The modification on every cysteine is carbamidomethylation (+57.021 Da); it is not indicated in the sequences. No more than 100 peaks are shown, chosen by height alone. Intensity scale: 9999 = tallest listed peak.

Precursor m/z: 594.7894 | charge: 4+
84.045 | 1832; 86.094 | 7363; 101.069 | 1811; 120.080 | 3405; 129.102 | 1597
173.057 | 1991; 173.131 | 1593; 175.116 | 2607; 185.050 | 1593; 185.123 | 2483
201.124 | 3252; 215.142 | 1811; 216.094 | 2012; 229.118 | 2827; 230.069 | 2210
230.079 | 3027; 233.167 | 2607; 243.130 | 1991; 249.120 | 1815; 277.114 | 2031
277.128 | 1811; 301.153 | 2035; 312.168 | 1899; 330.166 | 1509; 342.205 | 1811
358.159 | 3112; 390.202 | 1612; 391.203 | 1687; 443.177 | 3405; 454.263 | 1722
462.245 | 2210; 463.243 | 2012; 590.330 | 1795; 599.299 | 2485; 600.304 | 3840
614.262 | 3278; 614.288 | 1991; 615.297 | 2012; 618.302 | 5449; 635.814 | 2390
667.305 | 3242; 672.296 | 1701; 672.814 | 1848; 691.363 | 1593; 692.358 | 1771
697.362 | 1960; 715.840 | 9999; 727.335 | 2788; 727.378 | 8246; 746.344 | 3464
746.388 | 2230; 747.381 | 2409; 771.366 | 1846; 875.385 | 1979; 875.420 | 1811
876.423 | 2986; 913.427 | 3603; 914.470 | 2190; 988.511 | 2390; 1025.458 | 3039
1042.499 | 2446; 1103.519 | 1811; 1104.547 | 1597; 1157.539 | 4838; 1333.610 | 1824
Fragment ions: y1 175.116, y4 462.245, y5 599.299, y6 746.388, y7 875.420, y8 988.511, y8^3+ 330.166, y9 1103.519, y11 1333.610, y11^2+ 667.305, y12^2+ 715.840, b2 229.118, b3 342.205, b5 618.302, y13-NH3^2+ 771.366, b5-H2O 600.304, a2 201.124, internal EDL 358.159, internal LFE 390.202, internal PTED 443.177, imm. L/I 86.094, imm. Q 101.069, imm. F 120.080
Candidate: LDLFEISQPTEDLEFHGVMR (confidence 99%)
Share of listed intensity explained: 42%
Bonds covered: 12 of 19
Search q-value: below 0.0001
From protein: Afadin (AFDN, P55196)
Location: 25-44
Neutral mass: 2375.128 Da

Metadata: The sample was obtained from Homo sapiens. Shotgun proteome profiling of a human induced pluripotent stem cell line using a long monolithic silica C18 column without prefractionation. Replicate injections were measured to build a protein database; no experimental comparison is designed. Sample details: material: induced pluripotent stem cells; strain: 32R1-P32. Proteins were digested with trypsin. The mass spectrometer was TripleTOF 5600.